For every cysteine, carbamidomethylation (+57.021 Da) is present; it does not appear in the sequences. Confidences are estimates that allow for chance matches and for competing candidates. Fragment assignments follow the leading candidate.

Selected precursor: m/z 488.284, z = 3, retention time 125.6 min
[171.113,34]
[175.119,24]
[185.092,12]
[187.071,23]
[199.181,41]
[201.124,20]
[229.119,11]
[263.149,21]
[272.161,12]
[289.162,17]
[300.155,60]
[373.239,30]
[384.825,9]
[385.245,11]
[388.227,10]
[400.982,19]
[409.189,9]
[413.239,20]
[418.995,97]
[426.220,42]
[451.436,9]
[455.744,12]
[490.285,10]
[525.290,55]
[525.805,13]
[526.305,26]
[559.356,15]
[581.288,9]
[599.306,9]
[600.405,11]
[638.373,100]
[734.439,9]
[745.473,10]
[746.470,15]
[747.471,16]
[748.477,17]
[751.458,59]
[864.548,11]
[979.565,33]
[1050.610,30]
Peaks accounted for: 171.113 b2, 175.119 y1, 187.071 internal GE, 201.124 internal DL-CO, 229.119 internal DL, 263.149 y4++, 272.161 a3, 289.162 y2, 300.155 b3, 385.245 a4, 409.189 y3-NH3, 413.239 b4, 426.220 y3, 490.285 y8++, 525.290 y4, 525.805 y9++, 581.288 b6-H2O, 599.306 b6, 638.373 y5, 734.439 y6-NH3, 751.458 y6, 864.548 y7, 979.565 y8, 1050.610 y9
Proposed sequence: LGELADLILVHNR
Confidence in the match: 99%
Monoisotopic mass: 1461.8304 Da; Matched intensity: 65%; Cleavages seen: 11 of 12; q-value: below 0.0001; Precursor neutral mass: 1461.830 Da; Residues whose order the peaks leave open: L1-G2

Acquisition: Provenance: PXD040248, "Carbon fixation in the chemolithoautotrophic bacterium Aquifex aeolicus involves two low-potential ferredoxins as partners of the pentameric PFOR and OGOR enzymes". Sample origin: Aquifex aeolicus. Conditions of this sample: strain: VF5; material: cells; medium: SME mineral medium with H2/CO2 and thiosulfate; time: late exponential phase; extract: soluble fraction. Protease: trypsin. Peptides were fragmented with HCD and the spectra were recorded on Q Exactive.